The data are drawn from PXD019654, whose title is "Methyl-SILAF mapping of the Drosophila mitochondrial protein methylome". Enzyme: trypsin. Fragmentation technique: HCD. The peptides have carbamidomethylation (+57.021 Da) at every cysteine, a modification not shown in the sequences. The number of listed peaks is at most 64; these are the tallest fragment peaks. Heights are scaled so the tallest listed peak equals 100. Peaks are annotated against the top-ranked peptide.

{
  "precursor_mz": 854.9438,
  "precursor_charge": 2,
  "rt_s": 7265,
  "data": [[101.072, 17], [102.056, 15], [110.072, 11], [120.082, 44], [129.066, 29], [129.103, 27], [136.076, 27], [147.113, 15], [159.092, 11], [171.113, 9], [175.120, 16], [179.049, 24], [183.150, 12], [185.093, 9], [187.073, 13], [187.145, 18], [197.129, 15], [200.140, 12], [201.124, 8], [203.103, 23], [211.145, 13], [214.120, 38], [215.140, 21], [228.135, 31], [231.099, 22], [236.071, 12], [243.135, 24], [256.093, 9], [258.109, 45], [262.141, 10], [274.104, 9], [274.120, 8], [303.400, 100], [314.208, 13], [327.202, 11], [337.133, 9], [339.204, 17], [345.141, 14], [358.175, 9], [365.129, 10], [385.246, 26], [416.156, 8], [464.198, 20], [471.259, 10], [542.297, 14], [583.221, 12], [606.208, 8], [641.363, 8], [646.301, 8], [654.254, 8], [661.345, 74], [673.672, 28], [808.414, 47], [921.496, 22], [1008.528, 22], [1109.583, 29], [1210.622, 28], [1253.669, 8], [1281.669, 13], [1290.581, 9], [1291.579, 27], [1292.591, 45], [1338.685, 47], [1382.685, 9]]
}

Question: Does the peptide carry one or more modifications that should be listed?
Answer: None to report.

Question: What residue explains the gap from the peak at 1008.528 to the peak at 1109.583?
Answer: A gap of 101.055 fits threonine (T), residue mass 101.048.

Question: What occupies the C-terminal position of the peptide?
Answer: R, arginine.

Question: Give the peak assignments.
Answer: y1 +R 175.120, y5 661.345, y6 +F 808.414, y7 +L 921.496, y8 +S 1008.528, y9 +T 1109.583, y10 +T 1210.622, y11 +A 1281.669, y12 +G 1338.685, b2 +GA 129.066, b3 +E 258.109, a2 101.072, imm(E) 102.056, imm(F) 120.082

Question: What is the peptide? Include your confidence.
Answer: GAEIGATTSLFPFNQR
How sure: 0.99

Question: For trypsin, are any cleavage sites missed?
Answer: The peptide contains none.

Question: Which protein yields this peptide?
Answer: Aconitate hydratase, mitochondrial (mAcon1, Q9VIE8), residues 294 to 309.

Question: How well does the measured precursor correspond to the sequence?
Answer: Calculated m/z 854.9363 implies an error of +8.8 ppm.

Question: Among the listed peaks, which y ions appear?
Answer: y1, y5, y6, y7, y8, y9, y10, y11 and y12.